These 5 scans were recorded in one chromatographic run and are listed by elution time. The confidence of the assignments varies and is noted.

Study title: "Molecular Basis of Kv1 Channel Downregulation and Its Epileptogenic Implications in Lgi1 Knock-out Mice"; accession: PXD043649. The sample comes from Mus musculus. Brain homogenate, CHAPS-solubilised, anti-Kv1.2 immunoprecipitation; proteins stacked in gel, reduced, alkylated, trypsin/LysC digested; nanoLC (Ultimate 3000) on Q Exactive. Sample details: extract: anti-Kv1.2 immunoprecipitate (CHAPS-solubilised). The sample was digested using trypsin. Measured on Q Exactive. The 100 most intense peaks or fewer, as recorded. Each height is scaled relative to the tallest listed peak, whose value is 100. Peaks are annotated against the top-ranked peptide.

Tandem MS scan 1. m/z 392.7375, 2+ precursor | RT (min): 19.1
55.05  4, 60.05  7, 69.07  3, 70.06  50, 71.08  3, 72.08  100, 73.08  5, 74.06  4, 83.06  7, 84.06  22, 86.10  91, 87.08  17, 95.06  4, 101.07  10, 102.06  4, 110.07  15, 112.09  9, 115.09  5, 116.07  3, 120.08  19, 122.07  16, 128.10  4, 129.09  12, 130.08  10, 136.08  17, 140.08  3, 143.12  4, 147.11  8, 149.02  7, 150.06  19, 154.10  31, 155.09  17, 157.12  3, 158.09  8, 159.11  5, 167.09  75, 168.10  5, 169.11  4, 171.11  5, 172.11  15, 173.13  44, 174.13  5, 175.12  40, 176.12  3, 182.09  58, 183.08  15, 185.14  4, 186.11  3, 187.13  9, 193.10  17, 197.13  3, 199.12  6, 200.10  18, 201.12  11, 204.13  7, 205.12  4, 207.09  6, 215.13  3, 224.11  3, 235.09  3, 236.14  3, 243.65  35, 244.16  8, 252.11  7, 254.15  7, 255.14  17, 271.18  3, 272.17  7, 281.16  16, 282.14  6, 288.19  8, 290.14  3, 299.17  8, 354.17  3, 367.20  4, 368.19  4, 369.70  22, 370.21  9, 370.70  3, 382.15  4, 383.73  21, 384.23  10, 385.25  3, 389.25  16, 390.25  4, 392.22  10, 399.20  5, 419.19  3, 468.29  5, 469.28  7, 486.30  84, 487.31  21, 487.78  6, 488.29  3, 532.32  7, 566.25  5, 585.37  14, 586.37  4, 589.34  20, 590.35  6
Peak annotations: -
Peptide matches: no peptide assigned

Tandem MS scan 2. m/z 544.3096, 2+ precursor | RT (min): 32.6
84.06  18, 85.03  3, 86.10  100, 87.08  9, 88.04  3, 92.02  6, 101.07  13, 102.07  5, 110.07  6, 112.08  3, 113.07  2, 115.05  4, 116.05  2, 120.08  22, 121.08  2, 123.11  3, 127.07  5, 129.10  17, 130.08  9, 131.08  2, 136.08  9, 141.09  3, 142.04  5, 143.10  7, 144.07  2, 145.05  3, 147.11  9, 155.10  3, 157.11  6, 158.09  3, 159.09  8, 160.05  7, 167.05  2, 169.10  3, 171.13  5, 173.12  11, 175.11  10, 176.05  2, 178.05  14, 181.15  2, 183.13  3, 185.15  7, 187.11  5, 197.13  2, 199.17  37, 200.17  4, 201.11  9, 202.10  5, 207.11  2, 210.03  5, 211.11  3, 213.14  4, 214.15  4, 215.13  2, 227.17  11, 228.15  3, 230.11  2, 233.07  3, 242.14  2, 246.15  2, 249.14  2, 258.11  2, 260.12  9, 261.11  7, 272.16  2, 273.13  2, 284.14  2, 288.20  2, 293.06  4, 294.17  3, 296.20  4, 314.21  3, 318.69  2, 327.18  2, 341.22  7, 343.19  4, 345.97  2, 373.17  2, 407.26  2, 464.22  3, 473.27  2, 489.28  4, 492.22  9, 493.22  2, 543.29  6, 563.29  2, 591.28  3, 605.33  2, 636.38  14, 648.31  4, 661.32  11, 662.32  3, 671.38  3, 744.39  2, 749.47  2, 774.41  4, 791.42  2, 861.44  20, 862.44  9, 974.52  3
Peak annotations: 86.10 imm L/I, 157.11 y1-H2O, 158.09 y1-NH3, 227.17 b2, 288.20 y2, 296.20 b3-H2O, 314.21 b3, 373.17 SID[Carbamidomethyl] internal, 489.28 y4, 661.32 y5, 662.32 y5 isotope, 774.41 y6, 861.44 y7, 862.44 y7 isotope, 974.52 y8
Peptide matches:
- ILSID[Carbamidomethyl]SNLR: likely, 75%

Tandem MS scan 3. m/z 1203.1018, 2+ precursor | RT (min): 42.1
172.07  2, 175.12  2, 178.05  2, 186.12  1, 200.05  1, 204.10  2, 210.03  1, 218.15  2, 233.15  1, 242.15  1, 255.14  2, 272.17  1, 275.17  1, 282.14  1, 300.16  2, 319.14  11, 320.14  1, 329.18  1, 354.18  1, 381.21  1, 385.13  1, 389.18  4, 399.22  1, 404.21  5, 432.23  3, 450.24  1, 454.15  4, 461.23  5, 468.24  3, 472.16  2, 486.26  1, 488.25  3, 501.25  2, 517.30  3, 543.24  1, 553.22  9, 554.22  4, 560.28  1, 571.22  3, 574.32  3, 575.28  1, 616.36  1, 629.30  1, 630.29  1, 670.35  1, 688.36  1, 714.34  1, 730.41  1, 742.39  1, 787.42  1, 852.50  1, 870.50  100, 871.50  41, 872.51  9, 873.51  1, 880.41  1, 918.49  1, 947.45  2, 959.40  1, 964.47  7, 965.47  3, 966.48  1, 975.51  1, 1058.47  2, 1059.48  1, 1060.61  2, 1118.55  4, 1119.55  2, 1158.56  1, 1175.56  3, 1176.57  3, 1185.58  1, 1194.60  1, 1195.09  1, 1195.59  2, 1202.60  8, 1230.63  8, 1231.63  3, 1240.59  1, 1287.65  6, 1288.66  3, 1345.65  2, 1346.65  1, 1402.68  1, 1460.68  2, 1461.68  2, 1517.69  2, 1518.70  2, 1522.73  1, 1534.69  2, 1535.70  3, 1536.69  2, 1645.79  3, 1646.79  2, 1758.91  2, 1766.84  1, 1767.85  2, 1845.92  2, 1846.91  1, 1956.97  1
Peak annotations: 172.07 b2, 218.15 y2, 282.14 LGE-H2O internal, 300.16 LGE internal, 319.14 b3, 320.14 b3 isotope, 329.18 y3-H2O, 399.22 VLGE internal, 404.21 y4, 432.23 b4, 517.30 y5, 560.28 b5, 616.36 y6, 629.30 b6-H2O, 630.29 b6-NH3, 730.41 y7, 742.39 b7-H2O, 918.49 y9, 1158.56 b10-NH3, 1175.56 b10, 1176.57 b10 isotope, 1194.60 precursor-NH3++, 1195.09 precursor-NH3++ isotope, 1195.59 precursor-NH3++ 2nd isotope, 1230.63 y12, 1231.63 y12 isotope, 1402.68 y13, 1517.69 y14, 1518.70 y14 isotope, 1645.79 y15, 1646.79 y15 isotope, 1758.91 y16, 1845.92 y17, 1846.91 y17 isotope, 1956.97 y18-NH3
Peptide matches:
- NGFIQSLKDD[Carbamidomethyl]PSQSTNVLGEAK: long shot, 35%
- NGFIQSLKD[Carbamidomethyl]DPSQSTNVLGEAK: long shot, 25%
- NGFIQSLK[Carbamidomethyl]DDPSQSTNVLGEAK: long shot, 15%

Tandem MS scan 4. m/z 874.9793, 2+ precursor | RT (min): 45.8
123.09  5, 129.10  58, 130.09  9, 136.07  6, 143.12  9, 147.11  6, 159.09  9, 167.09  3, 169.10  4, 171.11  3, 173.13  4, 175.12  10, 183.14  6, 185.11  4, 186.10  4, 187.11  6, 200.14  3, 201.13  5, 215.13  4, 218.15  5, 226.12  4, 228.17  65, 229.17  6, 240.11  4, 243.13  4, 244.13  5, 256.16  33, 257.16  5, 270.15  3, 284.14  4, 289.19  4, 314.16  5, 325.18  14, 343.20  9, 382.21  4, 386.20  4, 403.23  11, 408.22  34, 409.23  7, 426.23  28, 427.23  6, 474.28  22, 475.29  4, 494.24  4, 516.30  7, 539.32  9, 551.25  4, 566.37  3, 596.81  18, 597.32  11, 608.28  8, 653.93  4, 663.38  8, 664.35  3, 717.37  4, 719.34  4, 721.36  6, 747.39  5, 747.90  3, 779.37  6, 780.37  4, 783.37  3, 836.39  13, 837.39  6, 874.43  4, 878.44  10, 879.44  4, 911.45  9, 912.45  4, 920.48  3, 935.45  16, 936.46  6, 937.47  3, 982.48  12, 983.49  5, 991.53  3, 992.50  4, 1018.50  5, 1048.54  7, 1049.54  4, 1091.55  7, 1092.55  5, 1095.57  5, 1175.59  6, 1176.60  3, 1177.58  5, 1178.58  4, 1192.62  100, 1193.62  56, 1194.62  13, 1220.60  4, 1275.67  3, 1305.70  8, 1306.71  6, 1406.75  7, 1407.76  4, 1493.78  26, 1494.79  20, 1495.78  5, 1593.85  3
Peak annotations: -
Peptide matches: no peptide assigned

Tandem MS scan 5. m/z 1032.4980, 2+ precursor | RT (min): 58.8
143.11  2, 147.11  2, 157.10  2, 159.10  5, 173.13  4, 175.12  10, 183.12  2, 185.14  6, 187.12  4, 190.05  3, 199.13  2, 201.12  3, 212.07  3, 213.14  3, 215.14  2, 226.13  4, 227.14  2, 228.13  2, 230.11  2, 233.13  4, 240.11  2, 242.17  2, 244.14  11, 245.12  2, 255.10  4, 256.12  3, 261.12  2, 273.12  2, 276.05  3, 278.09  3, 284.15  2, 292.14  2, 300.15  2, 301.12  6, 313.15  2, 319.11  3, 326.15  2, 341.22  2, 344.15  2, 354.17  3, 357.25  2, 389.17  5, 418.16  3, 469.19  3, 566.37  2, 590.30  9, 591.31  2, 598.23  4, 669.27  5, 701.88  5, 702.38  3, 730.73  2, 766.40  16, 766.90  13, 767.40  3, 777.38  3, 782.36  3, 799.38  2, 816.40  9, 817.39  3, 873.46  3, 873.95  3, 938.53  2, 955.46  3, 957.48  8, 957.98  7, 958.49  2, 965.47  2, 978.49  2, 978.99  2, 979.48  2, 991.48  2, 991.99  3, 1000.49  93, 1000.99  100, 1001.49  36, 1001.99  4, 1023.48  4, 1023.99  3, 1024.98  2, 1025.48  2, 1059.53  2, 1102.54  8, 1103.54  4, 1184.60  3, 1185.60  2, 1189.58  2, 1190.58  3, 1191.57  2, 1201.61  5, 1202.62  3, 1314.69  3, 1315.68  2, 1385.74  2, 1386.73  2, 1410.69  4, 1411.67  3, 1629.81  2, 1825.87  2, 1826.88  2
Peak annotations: 175.12 y1, 190.05 b1, 255.10 b2-CH4SO, 344.15 EVD internal, 354.17 b3-CH4SO, 418.16 b3, 469.19 b4-CH4SO, 590.30 y4, 591.31 y4 isotope, 598.23 b5-CH4SO, 669.27 b6-CH4SO, 701.88 y11++, 702.38 y11++ isotope, 766.40 y12++, 766.90 y12++ isotope, 767.40 y12++ 2nd isotope, 782.36 b7-CH4SO, 816.40 y6, 817.39 y6 isotope, 873.46 y14++, 955.46 y7-NH3, 1000.49 precursor-CH4SO++, 1000.99 precursor-CH4SO++ isotope, 1001.49 precursor-CH4SO++ 2nd isotope, 1001.99 precursor-CH4SO++ 3rd isotope, 1023.48 precursor-H2O++, 1023.99 precursor-H2O++ isotope, 1102.54 y8-NH3, 1103.54 y8-NH3 isotope, 1201.61 y9-NH3, 1202.62 y9-NH3 isotope, 1314.69 y10-NH3, 1315.68 y10-NH3 isotope, 1385.74 y11-NH3, 1410.69 b12-CH4SO, 1825.87 b15-CH4SO, 1826.88 b15-CH4SO isotope
Peptide matches:
- [Acetyl]-M[Oxidation]EVDEALVFRPEWTQR: very likely, 90%